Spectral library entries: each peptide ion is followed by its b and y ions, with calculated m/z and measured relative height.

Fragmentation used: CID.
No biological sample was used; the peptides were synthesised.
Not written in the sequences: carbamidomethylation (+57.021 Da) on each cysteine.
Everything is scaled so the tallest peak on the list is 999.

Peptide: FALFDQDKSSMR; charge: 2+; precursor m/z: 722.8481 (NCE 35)
- (219.1128, 76) = b2
- (306.1594, 23) = y2
- (332.1969, 151) = b3
- (362.1763, 17) = y6²⁺
- (393.1915, 98) = y3
- (426.2056, 57) = y7²⁺
- (479.2653, 48) = b4
- (480.2235, 283) = y4
- (483.7191, 76) = y8²⁺
- (526.7560, 35) = b9²⁺
- (557.2533, 543) = y9²⁺
- (594.2922, 187) = b5
- (608.3185, 555) = y5
- (613.7953, 999) = y10²⁺
- (649.3139, 310) = y11²⁺
- (723.3454, 1) = y6
- (837.3777, 125) = b7
- (851.4040, 379) = y7
- (965.4727, 36) = b8
- (966.4309, 571) = y8
- (1052.5048, 73) = b9
- (1113.4994, 380) = y9
- (1139.5367, 16) = b10
- (1226.5834, 90) = y10
- (1270.5773, 59) = b11
- (1297.6205, 27) = y11

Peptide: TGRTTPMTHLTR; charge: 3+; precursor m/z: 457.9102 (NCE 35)
- (158.0924, 25) = b3²⁺
- (159.0764, 20) = b2
- (175.1190, 129) = y1
- (195.1290, 19) = y3²⁺
- (208.6162, 5) = b4²⁺
- (259.1401, 27) = b5²⁺
- (263.6584, 436) = y4²⁺
- (276.1666, 332) = y2
- (307.6665, 302) = b6²⁺
- (314.1823, 433) = y5²⁺
- (315.1775, 54) = b3
- (373.1867, 105) = b7²⁺
- (379.7025, 113) = y6²⁺
- (389.2507, 999) = y3
- (416.2252, 61) = b4
- (423.7105, 228) = b8²⁺
- (428.2289, 341) = y7²⁺
- (478.7527, 254) = y8²⁺
- (492.2400, 376) = b9²⁺
- (517.2729, 294) = b5
- (526.3096, 691) = y4
- (529.2766, 55) = y9²⁺
- (548.7820, 236) = b10²⁺
- (599.3058, 115) = b11²⁺
- (607.3271, 24) = y10²⁺
- (614.3256, 56) = b6
- (627.3573, 568) = y5
- (635.8379, 31) = y11²⁺
- (745.3661, 351) = b7
- (758.3978, 88) = y6
- (846.4138, 289) = b8
- (855.4506, 28) = y7
- (956.4982, 2) = y8
- (983.4727, 5) = b9

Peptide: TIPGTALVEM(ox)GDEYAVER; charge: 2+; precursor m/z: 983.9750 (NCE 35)
- (304.1616, 6) = y2
- (312.1918, 1) = b3
- (369.2133, 1) = b4
- (403.2299, 7) = y3
- (470.2609, 8) = b5
- (474.2671, 14) = y4
- (541.2980, 6) = b6
- (543.2321, 1) = y9²⁺
- (607.7534, 2) = y10²⁺
- (637.3304, 21) = y5
- (654.3821, 4) = b7
- (657.2875, 1) = y11²⁺
- (713.8296, 1) = y12²⁺
- (753.4505, 8) = b8
- (766.3730, 13) = y6
- (799.8719, 2) = y14²⁺
- (828.3827, 1) = y15²⁺
- (876.9091, 999) = y16²⁺
- (881.4000, 9) = y7
- (882.4931, 8) = b9
- (933.4511, 3) = y17²⁺
- (938.4214, 39) = y8
- (1029.5286, 8) = b10
- (1085.4568, 31) = y9
- (1086.5499, 9) = b11
- (1201.5769, 5) = b12
- (1214.4994, 76) = y10
- (1313.5677, 43) = y11
- (1330.6195, 7) = b13
- (1426.6519, 24) = y12
- (1493.6829, 7) = b14
- (1497.6890, 8) = y13
- (1564.7200, 7) = b15
- (1598.7367, 2) = y14
- (1655.7582, 3) = y15
- (1663.7883, 9) = b16
- (1752.8109, 12) = y16
- (1792.8309, 4) = b17

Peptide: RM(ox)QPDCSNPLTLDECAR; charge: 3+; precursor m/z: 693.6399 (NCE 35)
- (246.1561, 18) = y2
- (265.1312, 4) = b4²⁺
- (268.1183, 4) = y4²⁺
- (304.1438, 10) = b2
- (322.6447, 7) = b5²⁺
- (382.1738, 22) = y6²⁺
- (402.6600, 49) = b6²⁺
- (406.1867, 123) = y3
- (432.2024, 165) = b3
- (446.1760, 57) = b7²⁺
- (489.2397, 22) = y8²⁺
- (503.1975, 405) = b8²⁺
- (529.2551, 150) = b4
- (535.2293, 220) = y4
- (537.7661, 664) = y9²⁺
- (551.7239, 184) = b9²⁺
- (594.7875, 238) = y10²⁺
- (608.2659, 640) = b10²⁺
- (638.3035, 86) = y11²⁺
- (644.2820, 73) = b5
- (650.2562, 999) = y5
- (658.7897, 974) = b11²⁺
- (715.3318, 394) = b12²⁺
- (718.3188, 21) = y12²⁺
- (763.3403, 597) = y6
- (772.8452, 284) = b13²⁺
- (804.3127, 59) = b6
- (824.3587, 68) = y14²⁺
- (837.3665, 151) = b14²⁺
- (864.3880, 914) = y7
- (891.3447, 75) = b7
- (917.3818, 79) = b15²⁺
- (952.9004, 165) = b16²⁺
- (961.9057, 6) = y16²⁺
- (977.4720, 57) = y8
- (1005.3877, 476) = b8
- (1074.5248, 344) = y9
- (1102.4404, 3) = b9
- (1188.5677, 14) = y10
- (1215.5245, 28) = b10
- (1275.5997, 8) = y11
- (1429.6562, 1) = b12

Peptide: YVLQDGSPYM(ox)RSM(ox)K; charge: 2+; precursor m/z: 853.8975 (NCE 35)
- (263.1390, 69) = b2
- (294.1482, 26) = y2
- (376.2231, 56) = b3
- (381.1802, 34) = y3
- (472.7201, 13) = y7²⁺
- (504.2816, 65) = b4
- (516.2361, 20) = y8²⁺
- (537.2814, 70) = y4
- (544.7468, 73) = y9²⁺
- (602.2603, 64) = y10²⁺
- (619.3086, 443) = b5
- (663.8110, 13) = b11²⁺
- (666.2896, 109) = y11²⁺
- (676.3301, 29) = b6
- (684.3168, 63) = y5
- (707.3270, 60) = b12²⁺
- (722.8316, 315) = y12²⁺
- (763.3621, 95) = b7
- (772.3658, 73) = y13²⁺
- (780.8447, 185) = b13²⁺
- (847.3801, 7) = y6
- (860.4149, 7) = b8
- (944.4329, 382) = y7
- (1023.4782, 23) = b9
- (1031.4648, 73) = y8
- (1088.4863, 999) = y9
- (1170.5135, 28) = b10
- (1203.5133, 217) = y10
- (1326.6147, 51) = b11
- (1331.5719, 56) = y11
- (1413.6467, 50) = b12
- (1444.6559, 32) = y12
- (1543.7244, 3) = y13
- (1560.6821, 18) = b13

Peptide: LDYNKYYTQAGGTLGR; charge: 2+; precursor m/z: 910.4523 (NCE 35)
- (345.2245, 17) = y3
- (380.2090, 1) = y8²⁺
- (392.1816, 18) = b3
- (446.2722, 25) = y4
- (503.2936, 44) = y5
- (506.2245, 63) = b4
- (512.2645, 1) = y10²⁺
- (531.2505, 2) = b8²⁺
- (560.3151, 198) = y6
- (593.7962, 3) = y11²⁺
- (630.7984, 1) = b10²⁺
- (631.3522, 239) = y7
- (634.3195, 80) = b5
- (657.8437, 132) = y12²⁺
- (659.3091, 2) = b11²⁺
- (687.8199, 4) = b12²⁺
- (714.8651, 104) = y13²⁺
- (738.3437, 3) = b13²⁺
- (759.4108, 166) = y8
- (796.3968, 874) = y14²⁺
- (797.3828, 280) = b6
- (823.3965, 6) = b15²⁺
- (853.9103, 70) = y15²⁺
- (860.4584, 497) = y9
- (960.4462, 153) = b7
- (1023.5218, 898) = y10
- (1061.4939, 59) = b8
- (1186.5851, 999) = y11
- (1189.5524, 62) = b9
- (1260.5895, 63) = b10
- (1314.6801, 123) = y12
- (1317.6110, 27) = b11
- (1374.6324, 15) = b12
- (1428.7230, 19) = y13
- (1475.6802, 11) = b13
- (1588.7642, 19) = b14
- (1591.7864, 8) = y14
- (1645.7856, 12) = b15

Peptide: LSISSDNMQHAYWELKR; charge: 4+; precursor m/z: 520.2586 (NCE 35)
- (152.1106, 1) = y2²⁺
- (175.1190, 6) = y1
- (182.4517, 1) = y4³⁺
- (201.1234, 100) = b2
- (208.6526, 7) = y3²⁺
- (244.4781, 3) = y5³⁺
- (273.1739, 1) = y4²⁺
- (303.2139, 3) = y2
- (314.2074, 6) = b3
- (322.5116, 3) = y7³⁺
- (366.2136, 8) = y5²⁺
- (368.1979, 6) = y8³⁺
- (401.2395, 23) = b4
- (410.8841, 2) = y9³⁺
- (416.2980, 16) = y3
- (447.7452, 6) = y6²⁺
- (454.5643, 3) = y10³⁺
- (488.2715, 15) = b5
- (530.9209, 56) = y12³⁺
- (545.3406, 4) = y4
- (551.7933, 13) = y8²⁺
- (557.2533, 4) = b10²⁺
- (588.9423, 231) = y14³⁺
- (603.2985, 11) = b6
- (615.8226, 28) = y9²⁺
- (626.6370, 999) = y15³⁺
- (635.3051, 12) = b16³⁺
- (655.6476, 323) = y16³⁺
- (674.3035, 12) = b12²⁺
- (681.3428, 14) = y10²⁺
- (717.3414, 3) = b7
- (731.4199, 30) = y5
- (738.3643, 22) = y11²⁺
- (767.3432, 3) = b13²⁺
- (795.8777, 25) = y12²⁺
- (831.8645, 2) = b14²⁺
- (839.3937, 74) = y13²⁺
- (848.3818, 1) = b8
- (882.9097, 126) = y14²⁺
- (888.4065, 9) = b15²⁺
- (894.4832, 4) = y6
- (939.4518, 1) = y15²⁺
- (965.5203, 1) = y7
- (982.9678, 1) = y16²⁺
- (1102.5792, 1) = y8
- (1533.6791, 1) = b13

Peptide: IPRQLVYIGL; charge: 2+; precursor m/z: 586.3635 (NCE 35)
- (189.1234, 96) = y2
- (211.1441, 6) = b2
- (302.2074, 180) = y3
- (304.6976, 2) = b5²⁺
- (354.2318, 18) = b6²⁺
- (367.2452, 27) = b3
- (435.7634, 856) = b7²⁺
- (465.2708, 387) = y4
- (481.2951, 4) = y8²⁺
- (492.3055, 814) = b8²⁺
- (495.3038, 50) = b4
- (520.8162, 403) = b9²⁺
- (529.8215, 111) = y9²⁺
- (564.3392, 77) = y5
- (608.3879, 124) = b5
- (677.4232, 10) = y6
- (707.4563, 778) = b6
- (805.4818, 12) = y7
- (870.5196, 999) = b7
- (961.5829, 18) = y8
- (983.6036, 334) = b8
- (1040.6251, 78) = b9
- (1058.6357, 27) = y9

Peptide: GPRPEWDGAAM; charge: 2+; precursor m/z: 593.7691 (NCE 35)
- (221.0954, 65) = y2
- (269.1426, 2) = b5²⁺
- (292.1326, 5) = y3
- (311.1826, 25) = b3
- (349.1540, 10) = y4
- (362.1823, 1) = b6²⁺
- (408.2354, 2) = b4
- (419.6957, 3) = b7²⁺
- (448.2065, 5) = b8²⁺
- (464.1810, 19) = y5
- (483.7250, 165) = b9²⁺
- (516.7320, 4) = y9²⁺
- (519.2436, 999) = b10²⁺
- (537.2780, 45) = b5
- (565.2584, 17) = y10²⁺
- (650.2603, 35) = y6
- (723.3573, 49) = b6
- (838.3842, 37) = b7
- (876.3557, 40) = y8
- (895.4057, 17) = b8
- (966.4428, 212) = b9
- (1032.4568, 2) = y9
- (1037.4799, 112) = b10
- (1129.5095, 1) = y10

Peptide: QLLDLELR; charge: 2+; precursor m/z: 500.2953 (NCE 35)
- (175.1190, 105) = y1
- (242.1499, 138) = b2
- (288.2030, 654) = y2
- (323.1819, 1) = y5²⁺
- (355.2340, 94) = b3
- (379.7240, 413) = y6²⁺
- (417.2456, 999) = y3
- (436.2660, 6) = y7²⁺
- (470.2609, 40) = b4
- (530.3297, 779) = y4
- (583.3450, 17) = b5
- (645.3566, 853) = y5
- (712.3876, 66) = b6
- (758.4407, 567) = y6
- (825.4716, 11) = b7
- (871.5247, 18) = y7

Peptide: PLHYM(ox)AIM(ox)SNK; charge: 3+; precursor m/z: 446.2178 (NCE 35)
- (131.0815, 3) = y2²⁺
- (147.1128, 24) = y1
- (211.1441, 6) = b2
- (248.1152, 26) = y4²⁺
- (256.1368, 40) = b4²⁺
- (261.1557, 28) = y2
- (304.6573, 47) = y5²⁺
- (329.6545, 172) = b5²⁺
- (340.1758, 26) = y6²⁺
- (348.1878, 220) = y3
- (348.2030, 220) = b3
- (365.1731, 287) = b6²⁺
- (413.6935, 155) = y7²⁺
- (421.7151, 159) = b7²⁺
- (495.2232, 999) = y4
- (495.2252, 999) = y8²⁺
- (495.2328, 999) = b8²⁺
- (511.2664, 70) = b4
- (538.7488, 39) = b9²⁺
- (563.7546, 97) = y9²⁺
- (595.7703, 31) = b10²⁺
- (608.3073, 125) = y5
- (620.2966, 190) = y10²⁺
- (658.3018, 32) = b5
- (679.3444, 188) = y6
- (729.3389, 223) = b6
- (826.3798, 27) = y7
- (842.4229, 47) = b7
- (989.4431, 8) = y8
- (989.4583, 8) = b8
- (1076.4904, 2) = b9